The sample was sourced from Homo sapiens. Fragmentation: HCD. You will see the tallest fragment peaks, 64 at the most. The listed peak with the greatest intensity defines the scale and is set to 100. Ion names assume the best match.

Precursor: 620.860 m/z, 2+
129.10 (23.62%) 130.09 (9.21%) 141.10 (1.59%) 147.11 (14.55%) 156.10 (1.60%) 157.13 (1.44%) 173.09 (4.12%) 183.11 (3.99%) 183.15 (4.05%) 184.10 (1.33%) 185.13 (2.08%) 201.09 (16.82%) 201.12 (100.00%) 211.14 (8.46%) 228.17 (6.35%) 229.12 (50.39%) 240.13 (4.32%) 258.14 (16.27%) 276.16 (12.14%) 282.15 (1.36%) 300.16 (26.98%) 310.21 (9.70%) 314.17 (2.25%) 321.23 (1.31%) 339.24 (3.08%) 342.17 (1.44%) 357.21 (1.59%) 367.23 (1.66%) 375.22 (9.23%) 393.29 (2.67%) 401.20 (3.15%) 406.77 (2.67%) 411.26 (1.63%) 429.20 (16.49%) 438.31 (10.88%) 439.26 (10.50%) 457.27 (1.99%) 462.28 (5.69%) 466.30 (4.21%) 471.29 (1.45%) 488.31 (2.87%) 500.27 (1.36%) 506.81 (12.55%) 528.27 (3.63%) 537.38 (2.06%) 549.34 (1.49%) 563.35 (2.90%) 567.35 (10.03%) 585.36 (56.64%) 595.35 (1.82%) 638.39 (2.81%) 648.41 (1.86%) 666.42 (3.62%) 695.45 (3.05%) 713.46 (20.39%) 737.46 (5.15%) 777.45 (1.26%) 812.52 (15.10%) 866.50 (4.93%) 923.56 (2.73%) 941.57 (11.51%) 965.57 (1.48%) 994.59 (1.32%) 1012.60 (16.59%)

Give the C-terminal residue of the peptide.
That is lysine (K).

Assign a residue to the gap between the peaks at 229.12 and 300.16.
The two peaks differ by 71.04; this matches alanine (A), residue mass 71.04.

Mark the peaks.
{"y1 +K": 147.11, "y2 +E": 276.16, "y3 +V": 375.22, "y4 +L": 488.31, "y5 +P": 585.36, "y6 +K": 713.46, "y7 +V": 812.52, "y7²⁺": 406.77, "y8 +E": 941.57, "y8²⁺": 471.29, "y9 +A": 1012.60, "y9²⁺": 506.81, "y10²⁺ +L": 563.35, "b2 +DL": 229.12, "b3 +A": 300.16, "b4 +E": 429.20, "b5 +V": 528.27, "b8 +KPL": 866.50, "b9 +V": 965.57, "y1-H2O": 129.10, "y1-NH3": 130.09, "y2-H2O": 258.14, "y3-H2O": 357.21, "y5-H2O": 567.35, "y6-H2O": 695.45, "y8-H2O": 923.56, "y8-H2O²⁺": 462.28, "y9-H2O": 994.59, "b3-H2O": 282.15, "a2": 201.12, "a4": 401.20, "a5": 500.27, "int. LA-CO": 157.13, "int. AE-CO": 173.09, "int. PL-CO": 183.15, "int. LA": 185.13, "int. AE": 201.09, "int. PL": 211.14, "int. VK": 228.17, "int. PLV": 310.21, "int. LAE": 314.17, "int. KPL": 339.24, "int. VKPL": 438.31, "int. PLVE": 439.26}

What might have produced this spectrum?
DLAEVKPLVEK
Assignment confidence: very strong

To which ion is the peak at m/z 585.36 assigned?
m/z 585.36 is labelled y5, which refers to the last 5 residues (PLVEK), charge 1+.